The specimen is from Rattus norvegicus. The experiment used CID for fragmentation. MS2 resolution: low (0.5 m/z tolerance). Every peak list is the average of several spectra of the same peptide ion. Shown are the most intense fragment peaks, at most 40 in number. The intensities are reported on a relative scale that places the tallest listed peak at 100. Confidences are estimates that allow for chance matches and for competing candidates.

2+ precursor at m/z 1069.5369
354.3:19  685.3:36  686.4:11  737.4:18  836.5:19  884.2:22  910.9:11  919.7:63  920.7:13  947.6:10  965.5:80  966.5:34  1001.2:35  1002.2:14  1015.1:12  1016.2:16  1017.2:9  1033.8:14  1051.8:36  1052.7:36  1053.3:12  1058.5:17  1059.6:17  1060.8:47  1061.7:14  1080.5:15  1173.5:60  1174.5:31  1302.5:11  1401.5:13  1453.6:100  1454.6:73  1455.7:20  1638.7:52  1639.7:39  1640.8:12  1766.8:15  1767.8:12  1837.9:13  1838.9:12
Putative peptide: HYAKGQPYIDEVGTFKER
Estimated probability: 0.99
Close rivals: -
PTMs: none | Molecular formula: C97H144N26O29 | Calculated monoisotopic mass: 2137.0593 Da | Bonds covered: 9 of 17 | Protein's organism: Rattus norvegicus | Residues the ladder does not order: G5-Q6, P7-I9, G13-R18
Peak assignments: 685.3: b6; 686.4: b6 iso1; 737.4: y6; 836.5: y7; 884.2: y15++; 919.7: y16++; 965.5: y8; 966.5: y8 iso1; 1001.2: y17++; 1058.5: b9; 1060.8: prec-H2O++; 1080.5: y9; 1173.5: b10; 1174.5: b10 iso1; 1302.5: b11; 1401.5: b12; 1453.6: y12; 1454.6: y12 iso1; 1638.7: y14; 1639.7: y14 iso1; 1766.8: y15; 1767.8: y15 iso1; 1837.9: y16; 1838.9: y16 iso1